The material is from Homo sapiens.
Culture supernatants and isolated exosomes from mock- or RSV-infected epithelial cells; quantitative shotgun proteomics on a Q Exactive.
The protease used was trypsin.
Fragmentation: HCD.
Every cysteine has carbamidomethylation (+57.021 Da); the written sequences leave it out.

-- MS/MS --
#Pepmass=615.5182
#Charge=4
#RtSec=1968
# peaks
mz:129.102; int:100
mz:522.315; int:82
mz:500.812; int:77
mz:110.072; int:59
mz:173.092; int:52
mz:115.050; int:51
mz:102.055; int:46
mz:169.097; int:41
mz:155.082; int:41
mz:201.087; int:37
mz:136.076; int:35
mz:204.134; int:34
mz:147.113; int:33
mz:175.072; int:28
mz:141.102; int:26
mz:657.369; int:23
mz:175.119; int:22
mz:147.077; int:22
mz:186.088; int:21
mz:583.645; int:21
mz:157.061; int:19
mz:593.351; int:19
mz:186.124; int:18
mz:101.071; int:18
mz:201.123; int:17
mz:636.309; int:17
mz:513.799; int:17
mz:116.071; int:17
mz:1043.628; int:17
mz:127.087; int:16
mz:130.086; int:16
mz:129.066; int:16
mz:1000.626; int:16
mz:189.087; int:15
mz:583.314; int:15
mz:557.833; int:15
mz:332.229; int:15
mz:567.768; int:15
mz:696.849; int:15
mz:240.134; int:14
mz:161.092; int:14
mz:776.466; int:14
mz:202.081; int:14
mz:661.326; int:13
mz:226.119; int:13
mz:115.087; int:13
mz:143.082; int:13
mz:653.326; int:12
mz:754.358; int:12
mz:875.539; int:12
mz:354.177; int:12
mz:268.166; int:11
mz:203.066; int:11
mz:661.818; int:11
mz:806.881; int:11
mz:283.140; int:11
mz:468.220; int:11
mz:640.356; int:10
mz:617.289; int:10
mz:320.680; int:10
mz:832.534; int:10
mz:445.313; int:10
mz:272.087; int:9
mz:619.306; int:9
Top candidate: AESSNSSSSDDSSEEEEEKLKGK
Confidence: high
Could also be: -
Mods: none
Calculated mass: 2458.0467 Da
Explained intensity: 27%
Backbone bonds with an ion: 8 of 22
Protein match: Nucleolar and coiled-body phosphoprotein 1 (NOLC1, Q14978)
Protein positions: 514-536
Residues whose order the peaks leave open: A1-E2, S3-D10, S13-K19
Ions assigned: {"102.06": "Imm-E", "129.10": "y_1-H2O+", "130.09": "y_1-NH3+", "147.11": "y_1+", "173.09": "a_2+", "186.12": "y_2-H2O+", "201.09": "b_2+", "204.13": "y_2+", "332.23": "y_3+", "445.31": "y_4+", "653.33": "y_11++", "696.85": "y_12++", "754.36": "y_13++"}